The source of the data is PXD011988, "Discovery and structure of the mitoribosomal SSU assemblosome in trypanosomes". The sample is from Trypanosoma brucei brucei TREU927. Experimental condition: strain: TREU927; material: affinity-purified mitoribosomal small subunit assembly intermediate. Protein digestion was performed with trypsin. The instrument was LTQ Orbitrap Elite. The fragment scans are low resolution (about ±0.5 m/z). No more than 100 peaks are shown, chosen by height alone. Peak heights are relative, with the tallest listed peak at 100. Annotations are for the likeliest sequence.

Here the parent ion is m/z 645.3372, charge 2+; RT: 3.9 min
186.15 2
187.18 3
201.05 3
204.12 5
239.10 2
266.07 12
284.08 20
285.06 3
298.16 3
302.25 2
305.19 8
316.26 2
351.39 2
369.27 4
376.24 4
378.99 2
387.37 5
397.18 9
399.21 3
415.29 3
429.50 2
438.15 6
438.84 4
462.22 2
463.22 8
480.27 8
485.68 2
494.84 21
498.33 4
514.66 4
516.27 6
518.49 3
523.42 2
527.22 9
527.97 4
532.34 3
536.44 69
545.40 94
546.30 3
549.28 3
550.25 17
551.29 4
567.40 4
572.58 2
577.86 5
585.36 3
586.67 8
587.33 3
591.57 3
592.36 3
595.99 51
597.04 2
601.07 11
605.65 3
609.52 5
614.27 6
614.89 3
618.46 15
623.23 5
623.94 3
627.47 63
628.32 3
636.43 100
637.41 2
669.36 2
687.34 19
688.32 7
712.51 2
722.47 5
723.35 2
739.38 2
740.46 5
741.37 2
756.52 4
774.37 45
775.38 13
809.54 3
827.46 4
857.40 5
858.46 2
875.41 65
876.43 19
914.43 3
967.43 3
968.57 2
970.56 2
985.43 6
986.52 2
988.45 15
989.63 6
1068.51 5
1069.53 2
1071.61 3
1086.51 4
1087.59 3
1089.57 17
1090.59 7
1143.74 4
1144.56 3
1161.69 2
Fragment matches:
| m/z | ion |
|---|---|
| 204.12 | y2 +GK |
| 305.19 | y3 +T |
| 376.24 | y4 +A |
| 463.22 | y5 +S |
| 550.25 | y6 +S |
| 687.34 | y7 +H |
| 774.37 | y8 +S |
| 875.41 | y9 +T |
| 988.45 | y10 +L |
| 494.84 | y10²⁺ |
| 1089.57 | y11 +T |
| 545.40 | y11²⁺ |
| 595.99 | y12²⁺ +T |
| 201.05 | b2 +VT |
| 302.25 | b3 +T |
| 415.29 | b4 +L |
| 516.27 | b5 +T |
| 740.46 | b7 +SH |
| 827.46 | b8 +S |
| 914.43 | b9 +S |
| 985.43 | b10 +A |
| 1086.51 | b11 +T |
| 186.15 | y2-H2O |
| 532.34 | y6-H2O |
| 669.36 | y7-H2O |
| 857.40 | y9-H2O |
| 970.56 | y10-H2O |
| 1071.61 | y11-H2O |
| 536.44 | y11-H2O²⁺ |
| 284.08 | b3-H2O |
| 397.18 | b4-H2O |
| 498.33 | b5-H2O |
| 585.36 | b6-H2O |
| 722.47 | b7-H2O |
| 967.43 | b10-H2O |
| 1068.51 | b11-H2O |
| 636.43 | p-H2O²⁺ |
| 551.29 | y6 13C |
| 688.32 | y7 13C |
| 741.37 | b7 13C |
| 775.38 | y8 13C |
| 876.43 | y9 13C |
| 968.57 | b10-H2O 13C |
| 986.52 | b10 13C |
| 989.63 | y10 13C |
| 1087.59 | b11 13C |
| 1090.59 | y11 13C |
Peptide: VTTLTSHSSATGK - 99%
Monoisotopic mass: 1288.6623 Da; Error: -1.9 ppm; Intensity explained: 72%; Bond coverage: 11 of 12; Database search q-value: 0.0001; Protein match: ATP-dependent RNA helicase (Tb10.6k15.3650, Q38AQ5); Protein's organism: Trypanosoma brucei; Neutral mass: 1288.660 Da